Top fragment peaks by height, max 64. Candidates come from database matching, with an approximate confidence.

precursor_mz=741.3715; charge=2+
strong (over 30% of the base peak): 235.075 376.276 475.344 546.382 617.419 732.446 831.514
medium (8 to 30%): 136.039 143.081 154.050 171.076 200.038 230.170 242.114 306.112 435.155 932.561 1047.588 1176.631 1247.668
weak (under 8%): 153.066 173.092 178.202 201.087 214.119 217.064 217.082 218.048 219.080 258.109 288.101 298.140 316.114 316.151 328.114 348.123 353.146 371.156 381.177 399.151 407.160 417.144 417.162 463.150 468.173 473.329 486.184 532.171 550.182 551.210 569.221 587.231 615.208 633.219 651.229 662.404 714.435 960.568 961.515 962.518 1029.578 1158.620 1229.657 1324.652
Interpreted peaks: internal-AA (143.08) | b2-CH4SO (171.08) | internal-AE-CO (173.09) | internal-AE (201.09) | b2-H2O (217.06) | internal-DT (217.08) | internal-M(ox)A (219.08) | tag ion (230.17) | b2 (235.08) | b3-CH4SO (242.11) | internal-DAA (258.11) | b3-H2O (288.10) | internal-DTV-H2O (298.14) | b3 (306.11) | internal-AED (316.11) | internal-DTV (316.15) | internal-M(ox)AE (348.12) | b4-CH4SO (371.16) | y1 (376.28) | a4 (407.16) | b4-H2O (417.14) | internal-AEDT (417.16) | b4 (435.16) | internal-M(ox)AED (463.15) | y2 (475.34) | b5-CH4SO (486.18) | b5-H2O (532.17) | y3 (546.38) | b5 (550.18) | b6-CH4SO (587.23) | y4 (617.42) | b6-H2O (633.22) | b6 (651.23) | y5-H2O (714.44) | y5 (732.45) | y6 (831.51) | y7 (932.56) | y8-H2O (1029.58) | y8 (1047.59) | y9-H2O (1158.62) | y9 (1176.63) | y10-H2O (1229.66) | y10 (1247.67)
Best match: SM(ox)AEDTVDAAVK(tmt)
Probability correct: 99%
Formula: C58[13C]4H105N14[15N]O24S
Theoretical neutral mass: 1480.7282 Da
Precursor mass error: +0.2 ppm
Order not shown by the fragments: S1-M2

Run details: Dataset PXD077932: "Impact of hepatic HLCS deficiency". Organism(s): Mus musculus. Conditions of this sample: run type: fraction series; material: liver; genotype: Hlcs floxed; time: 24 h fasted; tmt mix: eGFP-injected control and iCre-injected Hlcs liver knockout; fraction: 18. Proteolytic enzyme: trypsin. Fragmentation by HCD; spectra measured on Orbitrap Fusion Lumos.